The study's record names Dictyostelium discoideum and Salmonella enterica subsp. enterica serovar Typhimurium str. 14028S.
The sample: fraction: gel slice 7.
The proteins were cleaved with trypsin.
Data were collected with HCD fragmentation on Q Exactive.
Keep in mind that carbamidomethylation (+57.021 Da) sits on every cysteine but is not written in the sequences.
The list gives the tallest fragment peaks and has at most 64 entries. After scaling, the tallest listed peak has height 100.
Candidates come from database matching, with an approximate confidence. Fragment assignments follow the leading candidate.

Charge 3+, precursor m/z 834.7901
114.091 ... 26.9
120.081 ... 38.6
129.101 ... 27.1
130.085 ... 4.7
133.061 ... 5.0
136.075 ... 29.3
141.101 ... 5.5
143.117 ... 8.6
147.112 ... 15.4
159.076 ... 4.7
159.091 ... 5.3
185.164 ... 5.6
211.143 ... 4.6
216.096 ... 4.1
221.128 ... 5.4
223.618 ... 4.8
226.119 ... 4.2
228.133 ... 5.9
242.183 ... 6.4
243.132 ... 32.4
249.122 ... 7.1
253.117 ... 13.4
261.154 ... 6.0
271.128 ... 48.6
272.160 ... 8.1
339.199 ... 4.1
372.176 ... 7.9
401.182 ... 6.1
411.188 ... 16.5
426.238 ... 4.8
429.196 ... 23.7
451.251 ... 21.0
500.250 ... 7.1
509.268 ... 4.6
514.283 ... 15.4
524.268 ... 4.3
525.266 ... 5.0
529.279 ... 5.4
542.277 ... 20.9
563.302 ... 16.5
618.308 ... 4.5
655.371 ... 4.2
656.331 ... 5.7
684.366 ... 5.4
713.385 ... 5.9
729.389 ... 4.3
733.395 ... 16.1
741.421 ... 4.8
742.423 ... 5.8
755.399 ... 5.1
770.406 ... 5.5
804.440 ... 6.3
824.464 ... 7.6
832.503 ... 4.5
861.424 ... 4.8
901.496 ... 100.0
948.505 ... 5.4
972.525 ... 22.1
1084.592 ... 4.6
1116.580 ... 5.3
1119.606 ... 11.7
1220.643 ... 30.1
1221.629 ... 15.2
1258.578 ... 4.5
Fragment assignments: y1 = 147.112; y5 = 563.302; y7 = 733.395; y8 = 804.440; y9 = 901.496; y9++ = 451.251; y10 = 972.525; y11 = 1119.606; y12 = 1220.643; b2 = 271.128; b3 = 372.176; b4 = 429.196; b5 = 542.277; b6 = 655.371; y1-H2O = 129.101; y1-NH3 = 130.085; b2-H2O = 253.117; b4-H2O = 411.188; b5-H2O = 524.268; a1 = 114.091; a2 = 243.132; a5 = 514.283; internal TG = 159.076; internal TF-CO = 221.128; internal PAG = 226.119; internal IK = 242.183; internal TF = 249.122; internal TGI = 272.160; internal PAGL = 339.199; internal PGM(+15.99)V = 401.182; internal PGM(+15.99)VV = 500.250; Imm-F = 120.081
What it could be:
1) (+42.01)-VETGIIKPGM(+15.99)VVTFAPAGLSTEVK: fairly high
Modifications: acetylation on the N-terminus and oxidation on M10
Theoretical neutral mass: 2501.3451 Da
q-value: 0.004